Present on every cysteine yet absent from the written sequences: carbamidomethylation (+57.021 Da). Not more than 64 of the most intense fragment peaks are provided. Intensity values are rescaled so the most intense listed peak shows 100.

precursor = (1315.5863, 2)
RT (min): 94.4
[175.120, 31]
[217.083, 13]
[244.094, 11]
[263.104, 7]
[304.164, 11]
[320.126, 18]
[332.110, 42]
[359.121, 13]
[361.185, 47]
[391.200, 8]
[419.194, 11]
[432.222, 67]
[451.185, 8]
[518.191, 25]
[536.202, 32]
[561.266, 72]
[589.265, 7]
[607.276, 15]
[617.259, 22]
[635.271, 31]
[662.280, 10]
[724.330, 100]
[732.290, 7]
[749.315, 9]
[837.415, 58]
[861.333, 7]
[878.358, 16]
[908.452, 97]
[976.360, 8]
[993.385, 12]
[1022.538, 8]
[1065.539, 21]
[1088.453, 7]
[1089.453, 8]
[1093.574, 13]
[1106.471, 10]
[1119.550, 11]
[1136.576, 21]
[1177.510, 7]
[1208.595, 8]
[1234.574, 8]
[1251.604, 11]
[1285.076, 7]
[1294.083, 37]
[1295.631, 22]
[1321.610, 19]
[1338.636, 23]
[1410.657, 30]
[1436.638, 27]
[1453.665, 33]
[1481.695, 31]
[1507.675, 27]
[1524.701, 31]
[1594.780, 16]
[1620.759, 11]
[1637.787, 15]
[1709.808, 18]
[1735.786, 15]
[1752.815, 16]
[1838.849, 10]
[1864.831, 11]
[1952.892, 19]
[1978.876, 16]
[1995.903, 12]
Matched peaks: 724.33 y6 | 908.45 y8 | 561.27 y5 | 432.22 y4 | 837.42 y7 | 361.19 y3 | 332.11 b3 | 1453.67 y13 | 536.20 b5 | 635.27 b6 | 1524.70 y14 | 175.12 y1 | 1436.64 y13-17 | 1507.68 y14-17 | 518.19 b5-18 | 1338.64 y12 | 617.26 b6-18 | 1136.58 y10 | 1065.54 y9 | 1321.61 y12-17 | 320.13 int. DFG | 878.36 b8 | 1978.88 y18-17 | 1752.82 y16 | 1637.79 y15 | 607.28 a6 | 1735.79 y16-17 | 217.08 b2 | 359.12 int. NED | 993.39 b9 | 1995.90 y18 | 304.16 y2 | 419.19 int. DFGV | 244.09 int. NE | 1119.55 y10-17 | 1251.60 y11 | 1620.76 y15-17 | 1864.83 y17-17 | 1106.47 b10 | 749.32 b7 | 1234.57 y11-17 | 976.36 b9-17 | 1089.45 b10-17 | 861.33 b8-17 | 732.29 b7-17 | 263.10 int. DF | 1088.45 b10-18 | 1177.51 b11
ID: SEDFGVNEDLADSDAR[+0.9840]ALYEAGER
Probability correct: 99%
Molecular formula: C109H164N30O46 | Monoisotopic mass: 2629.1416 Da | Mass error: +6.3 ppm | Share of listed intensity explained: 82% | Bonds covered: 21 of 23 | Protein's organism: Homo sapiens | Neutral mass: 2629.158 Da | Stretches of unproven order: S1-E2, F4-G5

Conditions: The biological material was derived from Homo sapiens. Recorded for this sample: material: saliva; clinical group: healthy; fraction: 3. Proteins were subjected to digestion with trypsin. The peptide ions were fragmented by HCD.